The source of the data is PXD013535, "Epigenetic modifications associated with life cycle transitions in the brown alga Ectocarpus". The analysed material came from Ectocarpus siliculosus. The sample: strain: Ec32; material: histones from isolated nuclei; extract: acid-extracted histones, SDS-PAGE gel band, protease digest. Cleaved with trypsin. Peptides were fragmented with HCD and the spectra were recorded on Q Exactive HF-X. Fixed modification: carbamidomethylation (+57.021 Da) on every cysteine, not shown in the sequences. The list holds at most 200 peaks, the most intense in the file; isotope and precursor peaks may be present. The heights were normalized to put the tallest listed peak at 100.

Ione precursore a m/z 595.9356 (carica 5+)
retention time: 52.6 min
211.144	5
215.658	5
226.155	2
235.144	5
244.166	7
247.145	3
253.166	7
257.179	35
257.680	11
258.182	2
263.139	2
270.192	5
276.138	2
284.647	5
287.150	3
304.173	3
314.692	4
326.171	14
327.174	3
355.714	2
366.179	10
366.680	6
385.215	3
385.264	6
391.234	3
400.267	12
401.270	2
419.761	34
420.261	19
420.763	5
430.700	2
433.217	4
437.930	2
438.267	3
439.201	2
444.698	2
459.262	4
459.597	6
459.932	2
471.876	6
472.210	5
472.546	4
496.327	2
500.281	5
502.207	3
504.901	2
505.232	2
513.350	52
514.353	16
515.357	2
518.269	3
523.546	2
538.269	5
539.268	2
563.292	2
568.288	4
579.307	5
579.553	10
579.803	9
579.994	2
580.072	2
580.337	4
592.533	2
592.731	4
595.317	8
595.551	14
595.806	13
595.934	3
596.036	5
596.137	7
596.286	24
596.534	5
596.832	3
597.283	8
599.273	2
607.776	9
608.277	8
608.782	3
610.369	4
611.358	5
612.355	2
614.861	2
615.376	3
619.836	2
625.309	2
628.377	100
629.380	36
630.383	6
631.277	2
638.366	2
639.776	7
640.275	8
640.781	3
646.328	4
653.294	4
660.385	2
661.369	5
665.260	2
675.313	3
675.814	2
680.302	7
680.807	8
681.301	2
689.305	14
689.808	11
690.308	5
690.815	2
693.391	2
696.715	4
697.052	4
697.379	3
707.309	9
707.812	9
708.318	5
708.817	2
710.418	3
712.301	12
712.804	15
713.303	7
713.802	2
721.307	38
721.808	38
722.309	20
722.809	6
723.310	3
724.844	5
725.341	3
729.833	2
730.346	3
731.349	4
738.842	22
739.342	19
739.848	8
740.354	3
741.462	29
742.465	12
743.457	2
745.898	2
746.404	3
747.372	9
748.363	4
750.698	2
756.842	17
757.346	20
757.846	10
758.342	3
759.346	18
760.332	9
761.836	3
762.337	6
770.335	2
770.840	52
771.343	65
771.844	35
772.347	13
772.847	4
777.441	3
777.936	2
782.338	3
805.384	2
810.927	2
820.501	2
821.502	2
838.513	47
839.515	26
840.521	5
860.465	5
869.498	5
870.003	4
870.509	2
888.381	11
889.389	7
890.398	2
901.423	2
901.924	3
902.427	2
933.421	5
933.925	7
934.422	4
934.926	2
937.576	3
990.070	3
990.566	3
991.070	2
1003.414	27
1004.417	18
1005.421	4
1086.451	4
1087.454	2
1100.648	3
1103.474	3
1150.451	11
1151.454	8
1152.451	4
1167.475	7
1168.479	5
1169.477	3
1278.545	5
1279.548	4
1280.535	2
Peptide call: LRYVEVKHGRIAMLAIAGHLTQQNTR [90%]
Modified residues: none
Formula: C130H219N43O35S
Calculated mass: 2974.6399 Da
Mass error: +0.6 ppm
Bonds covered: 11 of 25
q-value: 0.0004
Residues whose order the peaks leave open: L1-R2, Y3-E5, V6-K7, H8-M13, L14-A15, A17-G18, Q23-R26
Annotation: 747.372 y6; 596.137 precursor^5 iso1; 253.166 b2-NH3; 661.369 b5; 869.498 b15^2; 860.465 y7; 611.358 b10-NH3^2; 270.192 b2; 646.328 y5; 592.731 precursor-NH3^5 iso1; 696.715 y19^3; 870.003 b15^2 iso1; 697.052 y19^3 iso1; 730.346 y6-NH3; 777.441 b13^2; 990.566 b18^2 iso1; 595.934 precursor^5; 518.269 y4; 990.070 b18^2; 660.385 b18^3; 991.070 b18^2 iso2; 777.936 b13^2 iso1; 592.533 precursor-NH3^5; 619.836 y11^2; 563.292 y10^2; 870.509 b15^2 iso2; 579.994 b15^3
Likely also present: FREYYEDM[Oxidation]KYVPLDLRPK, charge 4, m/z 595.30; its peaks: 244.166 y2; 400.267 y3; 433.217 b3; 513.350 y4; 596.286 b4; 628.377 y5; 741.462 y6; 759.346 b5; 838.513 y7; 1003.414 b7; 1100.648 y9; 1150.451 b8; 1278.545 b9